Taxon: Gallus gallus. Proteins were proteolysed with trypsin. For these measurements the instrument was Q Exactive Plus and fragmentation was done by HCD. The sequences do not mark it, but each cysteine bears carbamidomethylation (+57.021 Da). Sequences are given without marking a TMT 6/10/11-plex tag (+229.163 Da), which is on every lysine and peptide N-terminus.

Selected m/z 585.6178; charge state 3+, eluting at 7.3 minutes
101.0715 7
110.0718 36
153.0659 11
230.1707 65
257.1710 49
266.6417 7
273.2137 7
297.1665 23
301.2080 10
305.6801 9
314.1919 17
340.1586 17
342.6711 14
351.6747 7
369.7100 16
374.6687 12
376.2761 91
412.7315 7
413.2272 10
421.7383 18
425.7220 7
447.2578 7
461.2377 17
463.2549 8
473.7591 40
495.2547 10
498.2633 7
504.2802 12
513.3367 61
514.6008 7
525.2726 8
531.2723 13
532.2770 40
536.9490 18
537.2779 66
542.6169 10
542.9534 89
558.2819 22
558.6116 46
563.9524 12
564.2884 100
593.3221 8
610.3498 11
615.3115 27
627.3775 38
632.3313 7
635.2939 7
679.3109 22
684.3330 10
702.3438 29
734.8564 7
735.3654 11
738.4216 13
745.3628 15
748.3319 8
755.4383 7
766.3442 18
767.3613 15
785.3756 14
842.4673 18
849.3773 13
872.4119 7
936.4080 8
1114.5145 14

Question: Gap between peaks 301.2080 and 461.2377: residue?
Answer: A gap of 160.0297 fits cysteine (C) with carbamidomethylation, residue mass 160.0306.

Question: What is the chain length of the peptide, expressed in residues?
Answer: The peptide has 11 residues.

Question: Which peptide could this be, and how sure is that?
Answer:
- ACAM[Oxidation]SM[Oxidation]SQNHK (0.99)

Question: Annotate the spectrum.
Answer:
101.0715: Q immonium
110.0718: H immonium
230.1707: tag ion
257.1710: y2²⁺
273.2137: a1
301.2080: b1
305.6801: y3-NH3²⁺
314.1919: y3²⁺
369.7100: y4-NH3²⁺
376.2761: y1
412.7315: y5-H2O²⁺
413.2272: y5-NH3²⁺
421.7383: y5²⁺
461.2377: b2
463.2549: y6-CH4SO²⁺
495.2547: y6²⁺
504.2802: a3
513.3367: y2
532.2770: b3
564.2884: parent-CH4SO³⁺
610.3498: y3-NH3
615.3115: b4-CH4SO
627.3775: y3
679.3109: b4
702.3438: b5-CH4SO
748.3319: b5-H2O
755.4383: y4
766.3442: b5
842.4673: y5
849.3773: b6-CH4SO
936.4080: b7-CH4SO

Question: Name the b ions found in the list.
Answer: b1, b2, b3, b4 and b5.